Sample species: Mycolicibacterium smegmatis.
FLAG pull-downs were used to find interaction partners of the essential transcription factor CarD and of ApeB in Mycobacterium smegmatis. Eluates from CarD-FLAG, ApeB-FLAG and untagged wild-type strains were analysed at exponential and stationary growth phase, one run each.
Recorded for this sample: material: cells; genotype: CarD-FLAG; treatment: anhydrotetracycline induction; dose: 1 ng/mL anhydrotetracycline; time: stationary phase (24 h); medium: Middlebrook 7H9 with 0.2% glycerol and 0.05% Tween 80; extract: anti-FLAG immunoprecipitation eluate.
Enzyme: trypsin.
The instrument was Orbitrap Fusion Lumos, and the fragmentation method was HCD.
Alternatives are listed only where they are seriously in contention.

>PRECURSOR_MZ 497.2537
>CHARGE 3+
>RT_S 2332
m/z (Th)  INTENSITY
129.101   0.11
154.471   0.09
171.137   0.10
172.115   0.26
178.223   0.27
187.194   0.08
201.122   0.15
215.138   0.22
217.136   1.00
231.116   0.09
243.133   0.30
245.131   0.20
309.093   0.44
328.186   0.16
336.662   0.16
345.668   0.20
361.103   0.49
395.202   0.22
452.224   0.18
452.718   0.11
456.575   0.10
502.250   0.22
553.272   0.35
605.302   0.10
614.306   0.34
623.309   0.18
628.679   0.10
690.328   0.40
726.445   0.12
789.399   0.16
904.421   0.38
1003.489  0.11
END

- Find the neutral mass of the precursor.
  The value is 1488.739 Da, the product of (m/z − 1.00728) and 3.

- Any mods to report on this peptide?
  Nope.

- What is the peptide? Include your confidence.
  MLELVDVHTGYGR, secure

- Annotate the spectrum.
  a2 = 217.136, y6 = 690.328, y8 = 904.421, y5 = 553.272, y11-H2O++ = 614.306, int. LE = 243.133, int. LE-CO = 215.138, y9++ = 502.250, y3 = 395.202, b2 = 245.131, y6++ = 345.668, y11++ = 623.309, y4 = 452.224, y6-H2O++ = 336.662, int. LVD = 328.186, y7 = 789.399, y8++ = 452.718, y9 = 1003.489

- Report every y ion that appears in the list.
  y3, y4, y5, y6, y7, y8, y9 and y11.

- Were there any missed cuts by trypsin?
  The peptide contains none.

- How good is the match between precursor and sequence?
  The theoretical m/z is 497.2538, which gives an error of -0.2 ppm.

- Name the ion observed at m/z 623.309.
  mz=623.309; ion=y11++; description=the last 11 residues (ELVDVHTGYGR), charge 2+